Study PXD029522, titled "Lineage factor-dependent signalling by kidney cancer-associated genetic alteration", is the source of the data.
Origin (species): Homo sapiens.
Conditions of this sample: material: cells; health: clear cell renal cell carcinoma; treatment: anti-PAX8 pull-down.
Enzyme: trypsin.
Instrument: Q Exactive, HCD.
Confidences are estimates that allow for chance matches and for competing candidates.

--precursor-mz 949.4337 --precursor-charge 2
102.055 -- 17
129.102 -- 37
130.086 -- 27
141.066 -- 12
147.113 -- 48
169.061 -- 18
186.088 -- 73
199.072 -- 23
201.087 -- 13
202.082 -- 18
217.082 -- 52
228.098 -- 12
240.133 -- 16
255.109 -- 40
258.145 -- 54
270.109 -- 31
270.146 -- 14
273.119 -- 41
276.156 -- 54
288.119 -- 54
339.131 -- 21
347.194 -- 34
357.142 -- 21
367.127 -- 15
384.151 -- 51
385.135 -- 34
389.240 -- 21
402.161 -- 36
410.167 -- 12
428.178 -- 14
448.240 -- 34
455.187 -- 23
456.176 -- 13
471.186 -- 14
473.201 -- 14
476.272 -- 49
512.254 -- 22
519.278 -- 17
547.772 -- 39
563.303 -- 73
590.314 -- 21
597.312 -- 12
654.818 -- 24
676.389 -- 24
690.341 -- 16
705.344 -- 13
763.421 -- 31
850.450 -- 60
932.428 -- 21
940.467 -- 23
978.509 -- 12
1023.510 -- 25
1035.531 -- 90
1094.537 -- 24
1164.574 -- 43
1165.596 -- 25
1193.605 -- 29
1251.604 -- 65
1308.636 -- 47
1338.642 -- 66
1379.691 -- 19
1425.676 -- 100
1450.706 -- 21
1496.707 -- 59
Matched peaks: 147.113 y1 | 276.156 y2 | 389.240 y3 | 476.272 y4 | 563.303 y5 | 676.389 y6 | 763.421 y7 | 850.450 y8 | 978.509 y9 | 1035.531 y10 | 1164.574 y11 | 1251.604 y12 | 1338.642 y13 | 1425.676 y14 | 1496.707 y15 | 186.088 b2 | 273.119 b3 | 402.161 b4 | 473.201 b5 | 129.102 y1-H2O | 130.086 y1-NH3 | 258.145 y2-H2O | 169.061 b2-NH3 | 255.109 b3-H2O | 384.151 b4-H2O | 385.135 b4-NH3 | 455.187 b5-H2O | 456.176 b5-NH3 | 199.072 int. SE-H2O | 201.087 int. EA | 202.082 int. NS | 217.082 int. SE | 270.109 int. SEA-H2O | 288.119 int. SEA | 102.055 immonium E
Proposed sequence: ANSEASSSEGQSSLSSLEK
Confidence: secure
Other contenders: none close
Theoretical neutral mass: 1896.8549 Da | Mass error: -1.1 ppm | Backbone bonds with an ion: 17 of 18 | From protein: Transcription factor Gibbin (AHDC1, Q5TGY3) | Location: 1185-1203 | Taxon: Homo sapiens